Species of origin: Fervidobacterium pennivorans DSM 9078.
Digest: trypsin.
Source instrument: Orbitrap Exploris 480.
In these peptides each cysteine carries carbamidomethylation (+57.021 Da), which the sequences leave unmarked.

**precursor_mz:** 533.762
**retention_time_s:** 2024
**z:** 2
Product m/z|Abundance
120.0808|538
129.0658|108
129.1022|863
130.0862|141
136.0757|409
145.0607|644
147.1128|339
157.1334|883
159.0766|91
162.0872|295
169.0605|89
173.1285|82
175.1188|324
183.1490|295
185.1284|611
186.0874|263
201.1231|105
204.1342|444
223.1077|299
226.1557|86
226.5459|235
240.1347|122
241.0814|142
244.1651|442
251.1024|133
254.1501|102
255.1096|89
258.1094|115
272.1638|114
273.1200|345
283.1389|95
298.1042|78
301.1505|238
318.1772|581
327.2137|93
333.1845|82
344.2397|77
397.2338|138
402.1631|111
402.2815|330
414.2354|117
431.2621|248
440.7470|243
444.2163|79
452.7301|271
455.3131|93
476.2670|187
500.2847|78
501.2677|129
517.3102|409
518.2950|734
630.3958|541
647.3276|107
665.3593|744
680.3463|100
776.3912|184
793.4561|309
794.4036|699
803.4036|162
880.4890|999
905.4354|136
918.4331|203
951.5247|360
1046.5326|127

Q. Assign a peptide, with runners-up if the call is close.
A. SGQEFSLNGK
Confidence: confident, 99%
Lower-ranked matches: none

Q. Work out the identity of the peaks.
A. 147.1128 is y1+; 204.1342 is y2+; 318.1772 is y3+; 431.2621 is y4+; 518.2950 is y5+; 665.3593 is y6+; 333.1845 is y6++; 794.4036 is y7+; 145.0607 is b2+; 273.1200 is b3+; 402.1631 is b4+; 129.1022 is y1-H2O+; 130.0862 is y1-NH3+; 301.1505 is y3-NH3+; 414.2354 is y4-NH3+; 500.2847 is y5-H2O+; 501.2677 is y5-NH3+; 776.3912 is y7-H2O+; 905.4354 is y8-NH3+; 452.7301 is y8-H2O++; 255.1096 is b3-H2O+; 120.0808 is immonium F

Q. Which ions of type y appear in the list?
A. y1, y2, y3, y4, y5, y6 and y7.

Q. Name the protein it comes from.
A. PDZ domain-containing protein (Ferpe_0387, H9UAI4), residues 76 to 85.